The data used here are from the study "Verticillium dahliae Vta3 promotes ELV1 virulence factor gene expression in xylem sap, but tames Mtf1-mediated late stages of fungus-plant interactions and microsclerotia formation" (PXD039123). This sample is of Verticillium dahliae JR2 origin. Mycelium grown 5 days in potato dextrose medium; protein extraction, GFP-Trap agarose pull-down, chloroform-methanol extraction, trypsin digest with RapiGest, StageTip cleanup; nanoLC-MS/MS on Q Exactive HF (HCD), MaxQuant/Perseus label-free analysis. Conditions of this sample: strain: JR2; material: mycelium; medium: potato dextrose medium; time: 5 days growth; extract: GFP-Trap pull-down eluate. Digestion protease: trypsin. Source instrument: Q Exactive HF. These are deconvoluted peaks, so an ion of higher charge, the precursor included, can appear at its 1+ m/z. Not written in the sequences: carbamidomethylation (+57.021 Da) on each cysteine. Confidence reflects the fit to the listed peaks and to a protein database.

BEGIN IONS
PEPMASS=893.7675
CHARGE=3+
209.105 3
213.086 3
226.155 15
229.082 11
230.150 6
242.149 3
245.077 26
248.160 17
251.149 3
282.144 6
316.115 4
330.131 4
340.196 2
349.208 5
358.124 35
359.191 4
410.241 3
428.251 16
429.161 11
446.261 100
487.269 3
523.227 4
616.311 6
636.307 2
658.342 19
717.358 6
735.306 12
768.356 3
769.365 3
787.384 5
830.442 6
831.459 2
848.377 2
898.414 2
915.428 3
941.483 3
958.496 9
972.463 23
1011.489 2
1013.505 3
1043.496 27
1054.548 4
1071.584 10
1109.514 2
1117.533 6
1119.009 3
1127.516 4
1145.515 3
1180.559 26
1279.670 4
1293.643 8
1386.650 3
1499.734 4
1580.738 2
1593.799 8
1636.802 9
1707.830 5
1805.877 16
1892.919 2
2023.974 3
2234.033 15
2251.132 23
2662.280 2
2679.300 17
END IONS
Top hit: (ac)-ADEAPKNFETLQLHAGQEPDPTTK
Match confidence: 99%
Formula: C116H179N31O42 | Calculated monoisotopic mass: 2678.2824 Da | Explained intensity: 82% | Bonds covered: 16 of 23 | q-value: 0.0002 | Protein match: O-acetylhomoserine aminocarboxypropyltransferase (BJF96_g5027, A0A2J8F474) | Residues: 2-25 | Species: Verticillium dahliae | Observed mass: 2678.281 Da | Stretches of unproven order: A1-D2, P5-K6, E9-T10, L11-Q12, G16-Q17, P19-D20, T23-K24
Explained peaks:
- 209.105: int HA
- 213.086: int PD
- 226.155: int PK
- 229.082: b2
- 230.150: y2-H2O
- 242.149: int LQ
- 245.077: int DE
- 248.160: y2
- 251.149: int LH
- 316.115: int DEA
- 330.131: a3
- 340.196: int PKN
- 349.208: y3
- 358.124: b3
- 428.251: y4-H2O
- 429.161: b4
- 446.261: y4
- 487.269: int PKNF
- 616.311: int PKNFE
- 636.307: b6-H2O
- 658.342: y6
- 717.358: int PKNFET
- 768.356: b7
- 769.365: y7-H2O
- 787.384: y7
- 898.414: y8-NH3
- 915.428: b8
- 972.463: y9
- 1011.489: b18++
- 1013.505: y18++
- 1043.496: y10
- 1117.533: b20++
- 1145.515: b10
- 1180.559: y11
- 1293.643: y12
- 1386.650: b12
- 1499.734: b13
- 1636.802: b14
- 1707.830: b15
- 1892.919: b17
- 2234.033: b20
- 2251.132: y20
- 2679.300: parent